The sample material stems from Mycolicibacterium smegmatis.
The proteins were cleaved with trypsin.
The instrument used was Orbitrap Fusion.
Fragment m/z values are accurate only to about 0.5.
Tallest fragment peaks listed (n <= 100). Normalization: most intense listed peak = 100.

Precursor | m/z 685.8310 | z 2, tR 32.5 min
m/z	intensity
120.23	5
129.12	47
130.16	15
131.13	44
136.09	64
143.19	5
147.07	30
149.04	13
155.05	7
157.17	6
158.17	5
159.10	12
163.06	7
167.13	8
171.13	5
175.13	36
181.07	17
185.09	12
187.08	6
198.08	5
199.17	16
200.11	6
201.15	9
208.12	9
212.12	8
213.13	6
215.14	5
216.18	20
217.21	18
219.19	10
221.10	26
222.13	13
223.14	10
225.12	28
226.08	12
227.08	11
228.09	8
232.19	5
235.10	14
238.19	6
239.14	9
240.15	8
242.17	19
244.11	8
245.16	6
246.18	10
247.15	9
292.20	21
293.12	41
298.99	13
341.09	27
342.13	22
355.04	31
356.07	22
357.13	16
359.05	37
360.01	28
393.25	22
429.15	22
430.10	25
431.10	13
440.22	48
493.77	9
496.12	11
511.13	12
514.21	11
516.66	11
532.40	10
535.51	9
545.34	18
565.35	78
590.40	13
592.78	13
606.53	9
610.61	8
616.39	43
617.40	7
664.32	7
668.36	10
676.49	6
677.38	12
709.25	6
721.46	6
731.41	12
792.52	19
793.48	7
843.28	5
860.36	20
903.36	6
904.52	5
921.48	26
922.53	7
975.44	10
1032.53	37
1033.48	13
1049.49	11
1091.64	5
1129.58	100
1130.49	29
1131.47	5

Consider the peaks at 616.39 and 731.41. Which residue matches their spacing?
Spacing 115.02 -> aspartate (D), residue mass 115.03.

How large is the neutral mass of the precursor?
Computed: 1369.647 Da. Method: (m/z − 1.00728) × 2.

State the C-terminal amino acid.
R, that is, arginine.

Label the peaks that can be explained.
175.13 y1
545.34 y5
616.39 y6
731.41 y7
860.36 y8
975.44 y9
1032.53 y10
1129.58 y11
565.35 y11^2+
242.17 b2
511.13 b5
157.17 y1-H2O
225.12 b2-NH3
617.40 y6 13C
1033.48 y10 13C
1130.49 y11 13C

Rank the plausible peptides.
{"LQPGDEDAGVVDR": 0.99}

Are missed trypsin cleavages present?
None present.